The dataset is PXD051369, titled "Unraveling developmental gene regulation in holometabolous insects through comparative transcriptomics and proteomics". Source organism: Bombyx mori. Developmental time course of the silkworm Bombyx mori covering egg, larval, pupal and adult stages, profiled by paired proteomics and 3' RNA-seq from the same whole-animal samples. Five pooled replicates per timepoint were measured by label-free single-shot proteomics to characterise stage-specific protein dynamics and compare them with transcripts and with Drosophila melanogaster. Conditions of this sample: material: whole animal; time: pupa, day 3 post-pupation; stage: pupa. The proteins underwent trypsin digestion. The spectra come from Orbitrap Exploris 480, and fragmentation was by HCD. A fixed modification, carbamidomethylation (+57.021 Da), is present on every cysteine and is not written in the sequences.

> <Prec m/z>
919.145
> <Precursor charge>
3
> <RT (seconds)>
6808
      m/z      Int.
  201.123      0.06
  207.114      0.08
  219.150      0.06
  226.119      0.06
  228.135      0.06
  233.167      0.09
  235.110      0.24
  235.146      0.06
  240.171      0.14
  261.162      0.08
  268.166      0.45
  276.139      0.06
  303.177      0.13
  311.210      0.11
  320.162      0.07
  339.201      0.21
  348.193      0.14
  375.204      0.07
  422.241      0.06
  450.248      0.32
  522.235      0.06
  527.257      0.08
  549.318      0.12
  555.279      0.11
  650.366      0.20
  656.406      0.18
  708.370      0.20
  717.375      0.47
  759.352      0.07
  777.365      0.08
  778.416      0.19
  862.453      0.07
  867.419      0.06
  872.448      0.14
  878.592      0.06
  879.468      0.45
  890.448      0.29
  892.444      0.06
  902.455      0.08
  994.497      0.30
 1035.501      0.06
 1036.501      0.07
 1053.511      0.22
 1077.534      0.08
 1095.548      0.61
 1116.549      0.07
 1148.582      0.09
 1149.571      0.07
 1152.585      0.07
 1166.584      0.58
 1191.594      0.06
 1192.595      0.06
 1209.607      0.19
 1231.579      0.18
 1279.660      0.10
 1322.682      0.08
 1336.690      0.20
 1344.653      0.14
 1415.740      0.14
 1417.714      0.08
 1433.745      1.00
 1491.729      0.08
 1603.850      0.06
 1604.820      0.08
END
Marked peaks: 303.18 (y2); 450.25 (y3); 549.32 (y4); 650.37 (y5); 778.42 (y6); 879.47 (y7); 994.50 (y8); 1095.55 (y9); 1166.58 (y10); 1279.66 (y11); 1336.69 (y12); 1433.75 (y13); 717.38 (y13(2+)); 1603.85 (y15); 375.20 (b3); 522.24 (b4); 777.37 (b7); 890.45 (b8); 1053.51 (b9); 1152.59 (b10); 1209.61 (b11); 1322.68 (b12); 862.45 (y7-NH3); 1077.53 (y9-H2O); 1148.58 (y10-H2O); 1149.57 (y10-NH3); 1415.74 (y13-H2O); 708.37 (y13-H2O(2+)); 759.35 (b7-H2O); 872.45 (b8-H2O); 1035.50 (b9-H2O); 1191.59 (b11-H2O); 219.15 (a2); 201.12 (internal TV); 268.17 (internal GLP); 320.16 (internal YVG); 339.20 (internal PGLA); 555.28 (internal PGLATD); 1036.50 (b9-H2O iso1); 1192.60 (b11-H2O iso1)
Best hit: VFQM[+15.9949]GPTLYVGLPGLATDTQTVFQR
ID confidence: 99%
Other contenders: none found
Modified residues: oxidation on M4
Theoretical neutral mass: 2754.4051 Da
Share of listed intensity explained: 77%
Backbone bonds with an ion: 19 of 24
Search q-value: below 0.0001
Organism: Bombyx mori
Neutral mass: 2754.413 Da
Probable second peptide in the scan: YALFLDDETDPLDALK (2+), giving 235.11 (b2); 348.19 (b3); 1116.55 (y10); 1231.58 (y11); 1344.65 (y12); 1491.73 (y13); 1604.82 (y14)